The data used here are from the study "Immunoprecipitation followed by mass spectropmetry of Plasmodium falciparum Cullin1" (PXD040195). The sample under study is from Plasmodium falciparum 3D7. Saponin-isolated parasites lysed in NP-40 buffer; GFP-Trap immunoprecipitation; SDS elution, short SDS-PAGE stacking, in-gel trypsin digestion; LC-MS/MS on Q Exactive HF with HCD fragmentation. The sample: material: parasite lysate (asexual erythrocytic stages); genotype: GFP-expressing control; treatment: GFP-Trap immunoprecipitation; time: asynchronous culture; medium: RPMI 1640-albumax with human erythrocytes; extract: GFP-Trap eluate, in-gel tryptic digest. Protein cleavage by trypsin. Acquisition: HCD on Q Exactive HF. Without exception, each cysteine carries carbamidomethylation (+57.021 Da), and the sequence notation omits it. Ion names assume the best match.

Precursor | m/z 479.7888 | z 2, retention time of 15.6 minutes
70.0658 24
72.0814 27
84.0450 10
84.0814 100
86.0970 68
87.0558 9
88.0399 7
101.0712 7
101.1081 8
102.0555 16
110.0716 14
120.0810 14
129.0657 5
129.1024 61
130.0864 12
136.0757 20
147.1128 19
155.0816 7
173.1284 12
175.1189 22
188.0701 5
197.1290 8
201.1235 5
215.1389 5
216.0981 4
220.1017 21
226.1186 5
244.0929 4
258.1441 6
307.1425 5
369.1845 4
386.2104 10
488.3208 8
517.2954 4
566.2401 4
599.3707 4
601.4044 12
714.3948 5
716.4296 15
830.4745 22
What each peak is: 175.1189 -> y1, 488.3208 -> y4, 601.4044 -> y5, 716.4296 -> y6, 830.4745 -> y7, 226.1186 -> b2-NH3, 101.1081 -> a1, 72.0814 -> Imm-V, 84.0814 -> Imm-K-NH3, 86.0970 -> Imm-L/I, 87.0558 -> Imm-N, 88.0399 -> Imm-D
Likeliest peptide: KNDITLVR (firm)
Chemical formula: C41H75N13O13
Calculated monoisotopic mass: 957.5607 Da
Precursor error: +2.4 ppm
Measured neutral mass: 957.563 Da
Residues the ladder does not order: T5-V7